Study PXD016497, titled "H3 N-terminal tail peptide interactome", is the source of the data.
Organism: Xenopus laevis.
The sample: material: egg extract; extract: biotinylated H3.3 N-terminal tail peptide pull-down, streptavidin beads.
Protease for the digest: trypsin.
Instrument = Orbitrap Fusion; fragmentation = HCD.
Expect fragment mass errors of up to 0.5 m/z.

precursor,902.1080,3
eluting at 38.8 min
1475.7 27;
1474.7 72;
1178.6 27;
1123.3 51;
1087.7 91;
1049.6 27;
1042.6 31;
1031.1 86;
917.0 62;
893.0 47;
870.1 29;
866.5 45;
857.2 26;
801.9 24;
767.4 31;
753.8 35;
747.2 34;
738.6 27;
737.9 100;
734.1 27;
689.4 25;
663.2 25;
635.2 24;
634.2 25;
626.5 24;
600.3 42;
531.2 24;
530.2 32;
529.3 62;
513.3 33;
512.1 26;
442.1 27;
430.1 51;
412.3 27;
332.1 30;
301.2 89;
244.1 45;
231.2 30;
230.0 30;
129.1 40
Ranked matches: {"TETQAIDLTEQPAQESEKAPAYQR": "confident, 99%"}
PTMs: none
Formula: C114H182N32O44
Monoisotopic mass: 2703.2988 Da
Mass error: +1.3 ppm
Share of listed intensity explained: 50%
Cleavages seen: 13 of 23
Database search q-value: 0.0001
Organism: Xenopus laevis
Precursor neutral mass: 2703.302 Da
Order not fixed by the main ion series: T1-E2, D7-L8, A13-Q14, S16-A19, P20-R24
Peak labels: b2 at 231.2, b3 at 332.1, b4-H2O at 442.1, b5-H2O at 513.3, b6-H2O at 626.5, y5 at 634.2, y12^2 at 689.4, y13^2 at 737.9, y14^2 at 801.9, y15^2 at 866.5, y16^2 at 917.0, y18^2 at 1031.1, y9 at 1049.6, y19^2 at 1087.7, y20^2 at 1123.3, y10 at 1178.6, y13 at 1474.7, y13 iso1 at 1475.7